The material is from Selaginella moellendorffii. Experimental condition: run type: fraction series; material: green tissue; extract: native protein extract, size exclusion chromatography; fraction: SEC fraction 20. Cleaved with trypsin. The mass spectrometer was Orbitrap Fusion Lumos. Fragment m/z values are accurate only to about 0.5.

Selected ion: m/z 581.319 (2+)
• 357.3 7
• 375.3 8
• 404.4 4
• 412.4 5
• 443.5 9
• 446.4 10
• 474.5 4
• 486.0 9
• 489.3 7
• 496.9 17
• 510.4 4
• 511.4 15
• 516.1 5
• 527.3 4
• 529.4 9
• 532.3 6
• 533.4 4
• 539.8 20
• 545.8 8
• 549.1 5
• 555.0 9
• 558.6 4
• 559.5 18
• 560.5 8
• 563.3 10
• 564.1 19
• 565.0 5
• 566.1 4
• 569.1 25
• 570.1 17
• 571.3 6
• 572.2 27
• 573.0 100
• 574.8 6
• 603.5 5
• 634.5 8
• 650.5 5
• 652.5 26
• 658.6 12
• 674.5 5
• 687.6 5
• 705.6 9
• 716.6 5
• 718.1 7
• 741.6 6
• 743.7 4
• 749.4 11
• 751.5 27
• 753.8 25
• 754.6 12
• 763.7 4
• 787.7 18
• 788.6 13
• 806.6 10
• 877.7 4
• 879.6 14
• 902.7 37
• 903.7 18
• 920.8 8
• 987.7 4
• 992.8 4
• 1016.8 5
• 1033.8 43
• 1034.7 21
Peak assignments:
446.4: y4
559.5: y5 +I
658.6: y6 +V
787.7: y7 +E
902.7: y8 +D
1033.8: y9 +M
375.3: b3 +KMD
603.5: b5 +EV
716.6: b6 +I
987.7: b9 +SAI
1016.8: y9-NH3
357.3: b3-H2O
560.5: y5 iso1
903.7: y8 iso1
1034.7: y9 iso1
Call: KMDEVISAIR, 99%
Intensity explained: 28%; Cleavages seen: 7 of 9; Observed mass: 1160.623 Da; Stretches of unproven order: S7-I9